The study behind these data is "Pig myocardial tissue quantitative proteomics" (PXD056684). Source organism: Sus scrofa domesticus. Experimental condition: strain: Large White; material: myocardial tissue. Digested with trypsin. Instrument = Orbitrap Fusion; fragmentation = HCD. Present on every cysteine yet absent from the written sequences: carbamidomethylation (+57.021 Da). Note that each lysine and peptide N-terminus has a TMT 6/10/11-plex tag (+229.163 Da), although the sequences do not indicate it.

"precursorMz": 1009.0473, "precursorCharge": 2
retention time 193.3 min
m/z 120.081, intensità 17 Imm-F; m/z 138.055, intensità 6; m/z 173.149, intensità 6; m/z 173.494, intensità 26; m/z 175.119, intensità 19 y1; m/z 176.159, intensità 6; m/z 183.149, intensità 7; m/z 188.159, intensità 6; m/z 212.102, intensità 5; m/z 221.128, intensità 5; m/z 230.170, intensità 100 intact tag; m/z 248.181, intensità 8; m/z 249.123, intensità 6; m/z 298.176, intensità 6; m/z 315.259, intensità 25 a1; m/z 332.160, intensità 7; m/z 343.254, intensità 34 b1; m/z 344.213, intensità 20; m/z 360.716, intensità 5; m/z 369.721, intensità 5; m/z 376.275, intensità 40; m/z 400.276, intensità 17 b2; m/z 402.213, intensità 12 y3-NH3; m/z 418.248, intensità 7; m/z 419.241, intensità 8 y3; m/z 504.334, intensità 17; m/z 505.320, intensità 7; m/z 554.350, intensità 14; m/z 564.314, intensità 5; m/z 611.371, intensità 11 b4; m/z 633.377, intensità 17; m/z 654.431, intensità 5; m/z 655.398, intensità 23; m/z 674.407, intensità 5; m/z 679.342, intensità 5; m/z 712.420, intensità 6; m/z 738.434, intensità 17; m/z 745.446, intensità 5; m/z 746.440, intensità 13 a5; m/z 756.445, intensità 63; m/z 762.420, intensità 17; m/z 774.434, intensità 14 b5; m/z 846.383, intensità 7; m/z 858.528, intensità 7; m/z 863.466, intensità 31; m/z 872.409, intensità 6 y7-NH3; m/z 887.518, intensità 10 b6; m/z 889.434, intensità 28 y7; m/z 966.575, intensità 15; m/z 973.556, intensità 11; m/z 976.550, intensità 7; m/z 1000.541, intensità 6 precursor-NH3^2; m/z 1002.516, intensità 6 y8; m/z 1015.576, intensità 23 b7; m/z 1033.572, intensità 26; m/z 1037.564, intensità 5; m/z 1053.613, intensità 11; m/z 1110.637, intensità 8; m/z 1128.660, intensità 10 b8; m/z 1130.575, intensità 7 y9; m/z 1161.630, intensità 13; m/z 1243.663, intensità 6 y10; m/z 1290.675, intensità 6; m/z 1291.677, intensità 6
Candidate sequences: {"LGPNYLQIPVNCPFR": 0.99}
Chemical formula: C90[13C]4H146N23[15N]O23S | Mass error: -0.9 ppm | Share of listed intensity explained: 41% | Cleavages seen: 9 of 14 | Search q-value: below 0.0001